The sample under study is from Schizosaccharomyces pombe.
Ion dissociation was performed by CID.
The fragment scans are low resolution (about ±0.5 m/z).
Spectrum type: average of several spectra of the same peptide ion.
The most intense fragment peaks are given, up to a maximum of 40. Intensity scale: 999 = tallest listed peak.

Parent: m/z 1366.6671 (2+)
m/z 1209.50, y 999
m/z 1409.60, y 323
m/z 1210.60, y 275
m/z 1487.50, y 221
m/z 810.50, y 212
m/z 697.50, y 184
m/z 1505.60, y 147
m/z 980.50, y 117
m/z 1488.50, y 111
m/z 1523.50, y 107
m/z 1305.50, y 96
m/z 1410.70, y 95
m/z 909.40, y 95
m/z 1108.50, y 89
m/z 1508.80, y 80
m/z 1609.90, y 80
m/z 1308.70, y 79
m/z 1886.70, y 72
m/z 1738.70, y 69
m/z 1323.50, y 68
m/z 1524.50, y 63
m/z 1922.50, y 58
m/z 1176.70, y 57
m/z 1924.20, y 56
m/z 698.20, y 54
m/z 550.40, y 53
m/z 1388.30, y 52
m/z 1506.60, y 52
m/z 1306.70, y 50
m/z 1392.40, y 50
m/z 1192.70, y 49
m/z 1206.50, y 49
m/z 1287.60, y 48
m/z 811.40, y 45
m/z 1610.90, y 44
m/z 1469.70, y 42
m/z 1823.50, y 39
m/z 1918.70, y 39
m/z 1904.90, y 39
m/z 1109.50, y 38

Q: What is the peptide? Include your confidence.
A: LDTLC[Carbamidomethyl]DLYETVTVTQAVIFC[Carbamidomethyl]NTR (0.99)

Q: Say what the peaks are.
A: 550.40 (y(4)) | 697.50 (y(5)) | 810.50 (y(6)) | 811.40 (y(6) 13C) | 909.40 (y(7)) | 980.50 (y(8)) | 1108.50 (y(9)) | 1109.50 (y(9) 13C) | 1192.70 (y(10)-NH3) | 1206.50 (b(10)-H2O) | 1209.50 (y(10)) | 1210.60 (y(10) 13C) | 1305.50 (b(11)-H2O) | 1306.70 (b(11)-H2O 13C) | 1308.70 (y(11)) | 1323.50 (b(11)) | 1409.60 (y(12)) | 1410.70 (y(12) 13C) | 1505.60 (b(13)-H2O) | 1506.60 (b(13)-H2O 13C) | 1508.80 (y(13)) | 1523.50 (b(13)) | 1524.50 (b(13) 13C) | 1609.90 (y(14)) | 1610.90 (y(14) 13C) | 1738.70 (y(15)) | 1904.90 (b(17)-H2O)

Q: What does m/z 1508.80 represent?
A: mz=1508.80; ion=y(13); description=the last 13 residues (VTVTQAVIFCNTR), charge 1+

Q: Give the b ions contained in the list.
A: b11 and b13.

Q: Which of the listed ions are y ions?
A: y4, y5, y6, y7, y8, y9, y10, y11, y12, y13, y14 and y15.

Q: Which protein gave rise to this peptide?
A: ATP-dependent RNA helicase eIF4A (tif1, P47943), residues 246 to 268.